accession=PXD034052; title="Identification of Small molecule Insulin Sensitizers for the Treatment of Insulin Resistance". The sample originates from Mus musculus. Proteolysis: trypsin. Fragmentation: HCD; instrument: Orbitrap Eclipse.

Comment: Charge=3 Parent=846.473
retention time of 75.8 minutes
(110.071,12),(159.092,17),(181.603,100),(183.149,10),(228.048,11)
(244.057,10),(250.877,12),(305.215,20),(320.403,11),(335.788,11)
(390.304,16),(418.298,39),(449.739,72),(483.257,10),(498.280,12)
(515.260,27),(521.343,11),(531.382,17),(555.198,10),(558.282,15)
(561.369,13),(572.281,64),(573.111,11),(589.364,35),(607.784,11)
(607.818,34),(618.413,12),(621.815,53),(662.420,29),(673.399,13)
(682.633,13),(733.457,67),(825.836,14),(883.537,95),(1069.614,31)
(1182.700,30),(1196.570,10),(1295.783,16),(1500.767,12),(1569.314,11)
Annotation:
110.07,H immonium
159.09,W immonium
305.22,cleaved tag
449.74,b(6)²⁺
483.26,internal PIQSG
515.26,b(7)²⁺
561.37,a(3)
572.28,b(8)²⁺
589.36,b(3)
621.82,b(9)²⁺
673.40,y(6)
883.54,y(8)
1069.61,y(9)
1182.70,y(10)
1295.78,y(11)
Proposed peptide: (tmtpro)-QGVHGDMNVILWPIQSGILR [probable, 90%]
Modifications: a TMTpro tag on the N-terminus
Chemical formula: C108[13C]7H186N30[15N]2O30S
Intensity explained: 50%
Bonds covered: 9 of 19
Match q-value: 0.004
Source protein: NAD(P)H dehydrogenase [quinone] 1 (Nqo1, Q64669)
Position in protein: 159-178
Protein's organism: Mus musculus
Precursor neutral mass: 2536.397 Da
Termini: one end was not made by the enzyme
Residues the ladder does not order: Q1-V3, H4-D6, P13-I14, Q15-R20